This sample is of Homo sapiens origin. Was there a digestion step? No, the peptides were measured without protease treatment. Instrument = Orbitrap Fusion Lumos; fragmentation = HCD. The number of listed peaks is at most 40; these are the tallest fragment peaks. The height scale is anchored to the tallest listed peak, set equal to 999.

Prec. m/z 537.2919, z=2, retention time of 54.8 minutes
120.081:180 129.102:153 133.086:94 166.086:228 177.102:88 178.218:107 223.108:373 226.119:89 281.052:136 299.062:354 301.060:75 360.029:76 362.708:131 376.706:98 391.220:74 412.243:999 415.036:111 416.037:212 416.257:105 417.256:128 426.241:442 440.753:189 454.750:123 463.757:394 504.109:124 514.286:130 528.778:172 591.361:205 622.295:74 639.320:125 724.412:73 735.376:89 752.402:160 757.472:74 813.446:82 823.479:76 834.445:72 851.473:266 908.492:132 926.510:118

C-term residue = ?
Phenylalanine (F)

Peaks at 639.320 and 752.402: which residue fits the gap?
Taking the difference yields 113.082, in agreement with leucine or isoleucine (L/I), residue mass 113.084.

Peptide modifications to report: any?
Yes, the peptide carries cyclisation to pyroglutamate on the N-terminus.

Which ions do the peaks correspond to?
166.086 y1
223.108 y2
591.361 y5
417.256 y7 2+
639.320 b5
752.402 b6
376.706 b6 2+
851.473 b7
426.241 b7 2+
908.492 b8
454.750 b8 2+
622.295 b5-NH3
735.376 b6-NH3
834.445 b7-NH3
724.412 a6
823.479 a7
528.778 p-NH3 2+
120.081 immonium F

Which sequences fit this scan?
[Gln->pyro-Glu]-QENKRLVGF (confidence 0.99)

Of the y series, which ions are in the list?
y1, y2, y5 and y7.

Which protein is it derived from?
DCC-interacting protein 13-beta (APPL2, Q8NEU8), residues 570 to 578.

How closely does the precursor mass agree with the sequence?
Calculated m/z: 537.2905; error: +2.5 ppm.